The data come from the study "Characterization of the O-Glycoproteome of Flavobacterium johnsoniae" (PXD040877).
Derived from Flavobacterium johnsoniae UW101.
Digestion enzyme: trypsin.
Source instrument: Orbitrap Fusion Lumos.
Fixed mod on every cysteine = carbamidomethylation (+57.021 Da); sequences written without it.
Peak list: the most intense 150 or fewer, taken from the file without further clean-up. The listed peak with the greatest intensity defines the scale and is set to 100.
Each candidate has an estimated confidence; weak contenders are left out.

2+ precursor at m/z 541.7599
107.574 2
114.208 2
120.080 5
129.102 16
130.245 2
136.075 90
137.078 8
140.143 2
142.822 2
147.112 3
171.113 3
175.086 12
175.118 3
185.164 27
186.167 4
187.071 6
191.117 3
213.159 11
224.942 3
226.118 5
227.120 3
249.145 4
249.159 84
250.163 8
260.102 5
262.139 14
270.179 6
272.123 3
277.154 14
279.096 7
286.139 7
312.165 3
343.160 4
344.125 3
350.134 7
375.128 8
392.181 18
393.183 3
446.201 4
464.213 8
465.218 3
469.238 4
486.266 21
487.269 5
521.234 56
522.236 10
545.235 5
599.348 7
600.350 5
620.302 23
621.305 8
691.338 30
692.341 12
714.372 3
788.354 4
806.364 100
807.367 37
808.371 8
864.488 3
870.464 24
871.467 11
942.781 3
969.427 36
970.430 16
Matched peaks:
147.112 y1+
262.139 y2+
464.213 y3+
521.234 y4+
620.302 y5+
691.338 y6+
806.364 y7+
969.427 y8+
277.154 b2+
392.181 b3+
129.102 y1-H2O+
446.201 y3-H2O+
788.354 y7-H2O+
249.159 a2+
171.113 int(AV)
187.071 int(DA)
260.102 int(GW[Oxidation])
279.096 int(YD)
286.139 int(DAV)
343.160 int(DAVG)
350.134 int(YDA)
375.128 int(GW[Oxidation]D)
136.075 imm Y
137.078 imm Y M+1
250.163 a2+ M+1
393.183 b3+ M+1
465.218 y3+ M+1
522.236 y4+ M+1
621.305 y5+ M+1
692.341 y6+ M+1
807.367 y7+ M+1
808.371 y7+ M+2
970.430 y8+ M+1
Plausible peptides:
  LYDAVGW[Oxidation]DK, highly likely, 90%
Mods: oxidation on W7
Formula: C50H71N11O16
Theoretical neutral mass: 1081.5080 Da
Precursor error: -2.6 ppm
Intensity explained: 77%
Backbone bonds with an ion: 8 of 8
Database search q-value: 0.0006
From protein: Cytochrome c, class I (Fjoh_1634, A5FJF1)
Location: 325-333
Observed mass: 1081.505 Da